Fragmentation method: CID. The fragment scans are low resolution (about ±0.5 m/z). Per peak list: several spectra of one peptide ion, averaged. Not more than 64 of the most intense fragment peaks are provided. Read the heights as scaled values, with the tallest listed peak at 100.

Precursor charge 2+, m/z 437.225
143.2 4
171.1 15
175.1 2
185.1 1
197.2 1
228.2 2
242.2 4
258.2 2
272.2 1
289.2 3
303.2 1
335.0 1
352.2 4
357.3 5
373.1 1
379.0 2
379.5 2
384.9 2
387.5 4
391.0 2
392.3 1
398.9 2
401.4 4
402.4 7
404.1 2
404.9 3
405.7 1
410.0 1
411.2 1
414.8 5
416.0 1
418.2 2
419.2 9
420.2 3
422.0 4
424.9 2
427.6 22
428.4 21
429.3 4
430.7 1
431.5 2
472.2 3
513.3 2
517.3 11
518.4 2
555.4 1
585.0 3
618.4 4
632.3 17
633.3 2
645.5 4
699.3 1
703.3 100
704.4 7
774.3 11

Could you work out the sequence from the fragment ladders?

The precursor at m/z 437.225, charge 2+, has a neutral mass of 872.435 Da.

The y series goes from the C-terminus, and its starting value is water plus a proton (19.018):
y2 289.2: +270.2 = tentatively N + R, order unknown
y3 402.4: +113.2 = L/I
y4 517.3: +114.9 = D
y5 632.3: +115.0 = D
y6 703.3: +71.0 = A
y7 774.3: +71.0 = A
Last y ion to MH+: 99.1 = V

b series, reading in from the N-terminus, initial value a proton (1.007):
b2 171.1: +170.1 = tentatively A + V, or G + L/I, order unknown
b3 242.2: +71.1 = A
b4 357.3: +115.1 = D
b5 472.2: +114.9 = D
From the last b ion up to MH+ less water: 383.2 = residues not identified by this step

Together the steps give VAADDL[270.2 Da], with each open stretch written as its mass. Mass does not tell L from I, so L stands for either.

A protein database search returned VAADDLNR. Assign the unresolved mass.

- NR: calculated 270.144, observed 270.2
Its calculated mass is 872.435 Da, and the precursor gives 872.435.

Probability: 0.99
Assignments: 703.3 = y6, 632.3 = y5, 171.1 = b2, 517.3 = y4, 774.3 = y7, 402.4 = y3, 704.4 = y6+i, 357.3 = b4, 143.2 = a2, 352.2 = y6(2+), 242.2 = b3, 289.2 = y2, 472.2 = b5, 633.3 = y5+i, 518.4 = y4+i